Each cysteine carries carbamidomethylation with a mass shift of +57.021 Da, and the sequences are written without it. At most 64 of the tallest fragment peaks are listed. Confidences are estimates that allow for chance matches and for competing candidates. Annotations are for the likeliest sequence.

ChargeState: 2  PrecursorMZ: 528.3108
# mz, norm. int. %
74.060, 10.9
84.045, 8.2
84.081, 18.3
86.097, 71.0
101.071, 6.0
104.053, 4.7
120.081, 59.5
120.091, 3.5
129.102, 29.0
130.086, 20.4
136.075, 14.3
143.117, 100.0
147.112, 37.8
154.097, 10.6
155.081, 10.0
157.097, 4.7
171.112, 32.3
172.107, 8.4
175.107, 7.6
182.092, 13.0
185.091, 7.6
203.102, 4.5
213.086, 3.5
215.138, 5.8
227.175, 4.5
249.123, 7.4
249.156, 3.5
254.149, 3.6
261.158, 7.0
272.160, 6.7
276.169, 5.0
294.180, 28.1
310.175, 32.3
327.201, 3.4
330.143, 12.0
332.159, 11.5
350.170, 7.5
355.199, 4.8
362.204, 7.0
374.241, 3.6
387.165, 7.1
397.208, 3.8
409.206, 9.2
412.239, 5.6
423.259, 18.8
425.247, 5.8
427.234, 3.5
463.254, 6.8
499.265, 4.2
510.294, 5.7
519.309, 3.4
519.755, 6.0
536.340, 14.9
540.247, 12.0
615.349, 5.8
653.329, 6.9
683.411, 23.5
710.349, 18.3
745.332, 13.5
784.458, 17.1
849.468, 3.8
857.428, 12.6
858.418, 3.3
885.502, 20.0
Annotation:
ion	m/z
y_1 +K	147.112
y_2 +Y	310.175
y_3 +L	423.259
y_4 +I	536.340
y_5 +F	683.411
y_6 +T	784.458
y_7 +T	885.502
b_2 +GL	171.112
b_3 +T	272.160
y_1-H2O	129.102
y_1-NH3	130.086
b_3-H2O	254.149
b_4-H2O	355.199
b_6-H2O	615.349
a_2	143.117
precursor-H2O++	519.309
TT-CO internal	175.107
TT-H2O internal	185.091
TT internal	203.102
LT internal	215.138
IL internal	227.175
TF internal	249.123
FI internal	261.158
TTF-H2O internal	332.159
TTF internal	350.170
TFI internal	362.204
FIL internal	374.241
LTTF internal	463.254
immonium T	74.060
immonium K-NH3	84.081
immonium L/I	86.097
immonium F	120.081
immonium Y	136.075
Candidates, best first:
- GLTTFILYK | firm
Calculated monoisotopic mass: 1054.6063 Da | Precursor error: +0.7 ppm | Share of listed intensity explained: 72% | Cleavages seen: 7 of 8 | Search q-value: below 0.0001 | Protein match: Ribosomal-protein-serine N-acetyltransferase (BATR1942_00425, A0ABM5LT43) | Protein positions: 66-74 | Species: Bacillus atrophaeus | Neutral mass: 1054.607 Da
Further peaks fit a co-eluting peptide: QAFGLMDFK (2+), giving y_2 294.180, y_3 409.206, y_4 540.247, y_5 653.329, y_6 710.349

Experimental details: Taxonomy: Bacillus atrophaeus ATCC 9372. Recorded for this sample: strain: ATCC 9372; material: spores; extract: SDS-PAGE single band, trypsin digest. The sample was digested using trypsin. Data were collected on Q Exactive HF.